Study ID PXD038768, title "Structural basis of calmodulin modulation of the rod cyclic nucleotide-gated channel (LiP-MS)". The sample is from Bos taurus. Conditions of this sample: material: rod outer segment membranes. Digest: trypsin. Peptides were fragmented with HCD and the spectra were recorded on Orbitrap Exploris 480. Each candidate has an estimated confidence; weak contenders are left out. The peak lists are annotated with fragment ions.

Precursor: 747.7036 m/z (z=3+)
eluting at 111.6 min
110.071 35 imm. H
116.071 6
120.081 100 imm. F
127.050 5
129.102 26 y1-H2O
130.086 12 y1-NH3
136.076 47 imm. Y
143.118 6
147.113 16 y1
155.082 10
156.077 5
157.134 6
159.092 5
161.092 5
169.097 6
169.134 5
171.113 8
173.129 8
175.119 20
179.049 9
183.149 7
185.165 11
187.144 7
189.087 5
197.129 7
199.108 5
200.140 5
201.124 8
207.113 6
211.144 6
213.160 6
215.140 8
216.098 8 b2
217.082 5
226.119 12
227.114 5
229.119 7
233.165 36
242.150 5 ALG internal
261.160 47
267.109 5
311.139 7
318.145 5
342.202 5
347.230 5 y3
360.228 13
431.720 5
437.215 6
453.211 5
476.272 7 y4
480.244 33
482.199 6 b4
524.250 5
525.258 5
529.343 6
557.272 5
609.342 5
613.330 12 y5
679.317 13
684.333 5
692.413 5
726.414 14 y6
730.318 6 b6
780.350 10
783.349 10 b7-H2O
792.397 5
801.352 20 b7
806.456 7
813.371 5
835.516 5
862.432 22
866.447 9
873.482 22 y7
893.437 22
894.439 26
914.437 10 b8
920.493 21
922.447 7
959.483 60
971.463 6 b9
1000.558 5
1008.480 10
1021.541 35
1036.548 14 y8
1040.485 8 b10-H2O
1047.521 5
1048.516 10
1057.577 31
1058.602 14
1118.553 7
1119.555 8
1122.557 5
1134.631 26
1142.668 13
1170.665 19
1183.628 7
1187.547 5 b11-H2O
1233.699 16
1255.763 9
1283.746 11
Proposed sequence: SQEHFTALGSFYFLHESLK
Confidence in the match: 99%
Competing matches: none
Molecular formula: C105H149N25O30
Intensity explained: 32%
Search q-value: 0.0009
Protein match: inositol-polyphosphate 5-phosphatase (INPP5A, A0ABI0NNB6)
Order not fixed by the main ion series: S1-Q2, E3-H4, F5-T6, S10-F11, S17-L18